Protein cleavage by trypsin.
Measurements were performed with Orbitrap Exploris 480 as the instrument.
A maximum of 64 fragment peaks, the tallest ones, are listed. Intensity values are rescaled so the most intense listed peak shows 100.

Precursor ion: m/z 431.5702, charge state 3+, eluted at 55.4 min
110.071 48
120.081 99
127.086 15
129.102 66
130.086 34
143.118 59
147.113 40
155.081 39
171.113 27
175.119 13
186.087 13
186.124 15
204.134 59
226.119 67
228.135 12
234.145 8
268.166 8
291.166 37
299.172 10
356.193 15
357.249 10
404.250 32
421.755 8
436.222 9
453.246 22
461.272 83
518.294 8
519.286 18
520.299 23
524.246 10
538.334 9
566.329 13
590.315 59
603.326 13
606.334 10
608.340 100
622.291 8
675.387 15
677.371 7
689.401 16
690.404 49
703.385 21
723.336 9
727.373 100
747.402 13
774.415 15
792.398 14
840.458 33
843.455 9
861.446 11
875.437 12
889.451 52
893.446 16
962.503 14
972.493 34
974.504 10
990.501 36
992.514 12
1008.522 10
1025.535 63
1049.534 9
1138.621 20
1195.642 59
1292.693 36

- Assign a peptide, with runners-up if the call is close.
  PGLGQIHADTVGK
Conf.: confident

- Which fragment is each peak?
  H immonium 110.071 | a2 127.086 | y1-H2O 129.102 | y1-NH3 130.086 | internal GL-CO 143.118 | y1 147.113 | b2 155.081 | internal GL 171.113 | internal GQ 186.087 | y2-H2O 186.124 | y2 204.134 | internal GLG 228.135 | b3 268.166 | internal LGQ 299.172 | internal GLGQ 356.193 | y4 404.250 | b5-NH3 436.222 | b5 453.246 | a6 538.334 | b6 566.329 | y6 590.315 | b7 703.385 | y7 727.373 | y8 840.458 | b9 889.451 | a10 962.503 | b10-H2O 972.493 | b10 990.501 | y10 1025.535 | y11 1138.621 | y12 1195.642 | parent 1292.693

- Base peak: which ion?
  m/z 727.373 is assigned as y7, that is, the last 7 residues (HADTVGK), charge 1+.

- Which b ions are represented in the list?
  b2, b3, b5, b6, b7, b9 and b10.

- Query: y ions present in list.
  y1, y2, y4, y6, y7, y8, y10, y11 and y12.